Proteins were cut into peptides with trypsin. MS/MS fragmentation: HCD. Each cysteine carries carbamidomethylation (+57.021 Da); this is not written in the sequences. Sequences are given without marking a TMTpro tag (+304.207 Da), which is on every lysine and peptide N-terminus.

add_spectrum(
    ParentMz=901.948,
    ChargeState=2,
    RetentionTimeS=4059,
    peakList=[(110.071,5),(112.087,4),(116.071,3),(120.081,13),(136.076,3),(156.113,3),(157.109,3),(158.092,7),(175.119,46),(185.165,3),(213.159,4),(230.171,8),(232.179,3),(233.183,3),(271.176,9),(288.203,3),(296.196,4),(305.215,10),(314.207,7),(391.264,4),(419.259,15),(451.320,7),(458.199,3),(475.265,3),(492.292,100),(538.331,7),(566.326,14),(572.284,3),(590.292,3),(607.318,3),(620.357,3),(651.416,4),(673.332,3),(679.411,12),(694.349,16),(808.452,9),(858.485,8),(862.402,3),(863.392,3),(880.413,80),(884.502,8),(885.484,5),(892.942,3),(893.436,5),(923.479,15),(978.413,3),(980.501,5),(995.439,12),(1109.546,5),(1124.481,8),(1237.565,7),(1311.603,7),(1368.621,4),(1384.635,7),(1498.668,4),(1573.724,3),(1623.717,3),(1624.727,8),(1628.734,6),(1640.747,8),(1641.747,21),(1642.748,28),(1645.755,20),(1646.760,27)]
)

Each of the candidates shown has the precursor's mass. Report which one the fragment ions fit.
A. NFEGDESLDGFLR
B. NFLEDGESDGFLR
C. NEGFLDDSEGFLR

The answer is NFLEDGESDGFLR, option B.

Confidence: very strong
Explained peaks:
| m/z | ion |
|---|---|
| 175.119 | y1 |
| 288.203 | y2 |
| 492.292 | y4 |
| 607.318 | y5 |
| 694.349 | y6 |
| 880.413 | y8 |
| 995.439 | y9 |
| 1124.481 | y10 |
| 1237.565 | y11 |
| 1384.635 | y12 |
| 419.259 | b1 |
| 566.326 | b2 |
| 679.411 | b3 |
| 808.452 | b4 |
| 923.479 | b5 |
| 980.501 | b6 |
| 1109.546 | b7 |
| 1311.603 | b9 |
| 1368.621 | b10 |
| 157.109 | y1-H2O |
| 158.092 | y1-NH3 |
| 271.176 | y2-NH3 |
| 475.265 | y4-NH3 |
| 590.292 | y5-NH3 |
| 862.402 | y8-H2O |
| 863.392 | y8-NH3 |
| 978.413 | y9-NH3 |
| 1498.668 | b11-NH3 |
| 391.264 | a1 |
| 538.331 | a2 |
| 651.416 | a3 |
| 892.942 | parent-H2O^2+ |
| 893.436 | parent-NH3^2+ |
| 112.087 | R-NH3 immonium |
| 120.081 | F immonium |
| 305.215 | cleaved tag |